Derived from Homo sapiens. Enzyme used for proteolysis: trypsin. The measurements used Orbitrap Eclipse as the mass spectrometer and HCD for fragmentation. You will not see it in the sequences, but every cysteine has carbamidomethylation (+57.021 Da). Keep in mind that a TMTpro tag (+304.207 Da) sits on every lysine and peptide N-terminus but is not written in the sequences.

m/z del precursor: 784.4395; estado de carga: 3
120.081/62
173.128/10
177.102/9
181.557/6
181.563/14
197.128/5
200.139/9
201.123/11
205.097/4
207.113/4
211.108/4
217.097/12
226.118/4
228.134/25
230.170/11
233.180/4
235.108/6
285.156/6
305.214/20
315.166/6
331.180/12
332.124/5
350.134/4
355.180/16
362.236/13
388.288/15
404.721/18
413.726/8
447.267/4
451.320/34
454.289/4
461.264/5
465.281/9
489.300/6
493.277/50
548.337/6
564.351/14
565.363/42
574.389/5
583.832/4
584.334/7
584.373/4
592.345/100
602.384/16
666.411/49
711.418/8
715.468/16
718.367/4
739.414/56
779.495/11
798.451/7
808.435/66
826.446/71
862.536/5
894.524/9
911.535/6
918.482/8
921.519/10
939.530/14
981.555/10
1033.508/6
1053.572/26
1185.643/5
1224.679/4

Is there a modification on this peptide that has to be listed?
Modifications to report: none.

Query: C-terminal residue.
K (lysine).

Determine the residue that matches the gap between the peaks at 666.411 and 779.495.
Between the peaks lies a gap of 113.084, matching leucine or isoleucine (L/I), for which the residue mass is 113.084.

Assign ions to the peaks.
{"592.345": "b3", "826.446": "b5", "808.435": "b5-H2O", "120.081": "Imm-F", "739.414": "b4", "493.277": "b2", "666.411": "y3", "565.363": "y2", "451.320": "y1", "1053.572": "b7", "228.134": "int. IN", "305.214": "cleaved tag", "939.530": "b6", "564.351": "a3", "362.236": "b1", "217.097": "int. FS-H2O", "779.495": "y4", "201.123": "int. SI", "921.519": "b6-H2O", "981.555": "y6", "173.128": "int. SI-CO", "177.102": "int. GF-CO", "200.139": "int. IN-CO", "894.524": "y5", "465.281": "a2", "711.418": "a4", "798.451": "a5", "911.535": "a6", "235.108": "int. FS", "315.166": "int. SIN", "285.156": "int. NLG", "548.337": "y2-NH3", "1185.643": "y8", "332.124": "int. FSD-H2O", "205.097": "int. GF", "350.134": "int. FSD", "207.113": "int. FS-CO"}

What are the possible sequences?
GMVFSINLGFSDLTNK
P(correct): 0.99

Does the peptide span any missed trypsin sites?
None.